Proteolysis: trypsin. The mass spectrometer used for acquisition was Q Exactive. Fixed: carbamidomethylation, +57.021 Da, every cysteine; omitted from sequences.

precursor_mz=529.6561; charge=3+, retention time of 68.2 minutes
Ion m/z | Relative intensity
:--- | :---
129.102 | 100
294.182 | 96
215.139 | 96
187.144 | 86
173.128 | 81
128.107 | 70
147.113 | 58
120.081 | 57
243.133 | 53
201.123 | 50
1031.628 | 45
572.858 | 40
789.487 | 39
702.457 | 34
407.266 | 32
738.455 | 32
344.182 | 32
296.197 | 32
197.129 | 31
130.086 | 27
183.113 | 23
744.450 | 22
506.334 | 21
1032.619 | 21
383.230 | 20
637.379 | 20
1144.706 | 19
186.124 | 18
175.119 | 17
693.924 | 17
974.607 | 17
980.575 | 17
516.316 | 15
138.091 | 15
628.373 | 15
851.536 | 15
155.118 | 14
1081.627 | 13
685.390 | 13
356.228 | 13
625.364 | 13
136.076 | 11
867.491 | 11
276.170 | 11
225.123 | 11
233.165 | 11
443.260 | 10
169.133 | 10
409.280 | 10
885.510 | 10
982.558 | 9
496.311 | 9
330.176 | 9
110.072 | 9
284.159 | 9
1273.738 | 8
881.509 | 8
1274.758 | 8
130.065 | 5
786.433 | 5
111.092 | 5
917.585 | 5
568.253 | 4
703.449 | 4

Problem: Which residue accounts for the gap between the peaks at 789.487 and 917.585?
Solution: Taking the difference yields 128.098, in agreement with lysine (K), residue mass 128.095.

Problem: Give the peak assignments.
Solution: {"y1": 147.113, "y2": 294.182, "y3": 407.266, "y4": 506.334, "y6": 702.457, "y7": 789.487, "y8": 917.585, "y9": 974.607, "y10": 1031.628, "y10++": 516.316, "y11": 1144.706, "y11++": 572.858, "y12++": 637.379, "y13++": 693.924, "y14++": 744.450, "b2": 201.123, "b9": 885.510, "b9++": 443.260, "b10": 982.558, "b11": 1081.627, "y1-H2O": 129.102, "y1-NH3": 130.086, "y2-H2O": 276.170, "y12-H2O++": 628.373, "b2-H2O": 183.113, "b3-H2O": 296.197, "b9-H2O": 867.491, "a2": 173.128, "int. PV-CO": 169.133, "int. GK": 186.124, "int. TL-CO": 187.144, "int. PV": 197.129, "int. TL": 215.139, "int. LE-H2O": 225.123, "int. LE": 243.133, "int. SPV": 284.159, "int. GGKS": 330.176, "int. TLE": 344.182, "int. LGGK": 356.228, "int. SPVV": 383.230, "int. PVVI": 409.280, "imm(F)": 120.081}

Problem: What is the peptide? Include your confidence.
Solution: VTLELGGKSPVVIFK [confident, 99%]

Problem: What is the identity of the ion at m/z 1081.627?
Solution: mz=1081.627; ion=b11; description=the first 11 residues (VTLELGGKSPV), charge 1+

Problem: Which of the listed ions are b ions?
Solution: b2, b9, b10 and b11.

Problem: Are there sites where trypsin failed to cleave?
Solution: 1, after K8.